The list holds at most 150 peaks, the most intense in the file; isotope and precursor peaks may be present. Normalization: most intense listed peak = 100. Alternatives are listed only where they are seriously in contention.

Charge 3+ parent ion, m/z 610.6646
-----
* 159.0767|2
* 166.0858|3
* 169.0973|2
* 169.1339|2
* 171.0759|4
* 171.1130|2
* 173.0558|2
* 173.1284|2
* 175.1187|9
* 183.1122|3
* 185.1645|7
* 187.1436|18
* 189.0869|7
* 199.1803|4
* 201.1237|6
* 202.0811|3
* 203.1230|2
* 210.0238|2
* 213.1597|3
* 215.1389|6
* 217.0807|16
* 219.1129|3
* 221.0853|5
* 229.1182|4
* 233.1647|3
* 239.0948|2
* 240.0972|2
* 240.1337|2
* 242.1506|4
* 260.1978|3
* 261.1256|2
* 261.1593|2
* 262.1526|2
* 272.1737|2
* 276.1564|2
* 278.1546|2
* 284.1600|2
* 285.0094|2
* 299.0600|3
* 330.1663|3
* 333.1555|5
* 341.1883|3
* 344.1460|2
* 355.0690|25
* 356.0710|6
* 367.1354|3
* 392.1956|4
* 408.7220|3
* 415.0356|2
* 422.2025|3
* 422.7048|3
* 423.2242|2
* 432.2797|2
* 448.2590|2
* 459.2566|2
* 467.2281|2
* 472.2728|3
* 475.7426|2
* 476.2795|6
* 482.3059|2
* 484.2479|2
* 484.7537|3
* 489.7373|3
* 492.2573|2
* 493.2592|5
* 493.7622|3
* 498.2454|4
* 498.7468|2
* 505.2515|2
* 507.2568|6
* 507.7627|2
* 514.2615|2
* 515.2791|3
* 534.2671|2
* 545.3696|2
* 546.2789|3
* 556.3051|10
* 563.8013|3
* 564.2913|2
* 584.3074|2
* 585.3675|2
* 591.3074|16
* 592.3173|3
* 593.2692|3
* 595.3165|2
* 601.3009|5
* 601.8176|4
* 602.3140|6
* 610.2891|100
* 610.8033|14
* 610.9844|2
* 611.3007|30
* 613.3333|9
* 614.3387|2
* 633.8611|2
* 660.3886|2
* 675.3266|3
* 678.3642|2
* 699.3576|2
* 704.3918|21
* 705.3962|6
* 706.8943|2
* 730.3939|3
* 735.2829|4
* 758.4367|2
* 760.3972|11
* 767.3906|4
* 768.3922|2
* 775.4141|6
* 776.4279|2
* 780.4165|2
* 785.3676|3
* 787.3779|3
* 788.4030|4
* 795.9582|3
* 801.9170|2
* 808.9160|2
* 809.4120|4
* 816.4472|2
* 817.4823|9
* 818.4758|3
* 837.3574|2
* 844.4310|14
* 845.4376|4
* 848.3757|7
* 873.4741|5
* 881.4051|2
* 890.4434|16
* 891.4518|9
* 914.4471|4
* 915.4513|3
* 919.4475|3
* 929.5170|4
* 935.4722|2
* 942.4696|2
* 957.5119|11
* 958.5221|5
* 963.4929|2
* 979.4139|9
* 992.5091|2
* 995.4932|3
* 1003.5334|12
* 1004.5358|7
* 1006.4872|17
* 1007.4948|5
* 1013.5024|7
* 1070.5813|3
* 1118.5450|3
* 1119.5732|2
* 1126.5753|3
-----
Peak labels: 175.12: y1 | 262.15: y2 | 476.28: y4 | 591.31: y5 | 704.39: y6 | 817.48: y7 | 730.39: y12^2+ | 914.45: b7 | 1013.50: b8 | 507.26: b8^2+ | 1126.58: b9 | 563.80: b9^2+ | 459.26: y4-17 | 240.13: b2-18 | 995.49: b8-18 | 498.25: b8-18^2+ | 498.75: b8-18^2+ M+1 | 507.76: b8^2+ M+1 | 705.40: y6 M+1 | 915.45: b7 M+1
Likeliest peptide: EKIHEYNVLLDTLSR
Match confidence: 99%
Monoisotopic mass: 1828.9683 Da | Observed mass: 1828.972 Da

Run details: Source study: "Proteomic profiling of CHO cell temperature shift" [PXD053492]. Species of origin: Cricetulus griseus. Recorded for this sample: strain: CHO-K1 (monoclonal antibody producing); material: cells; medium: SFM-II; treatment: temperature shift to 31 °C. Digestion: trypsin. Measured on Orbitrap Eclipse (HCD).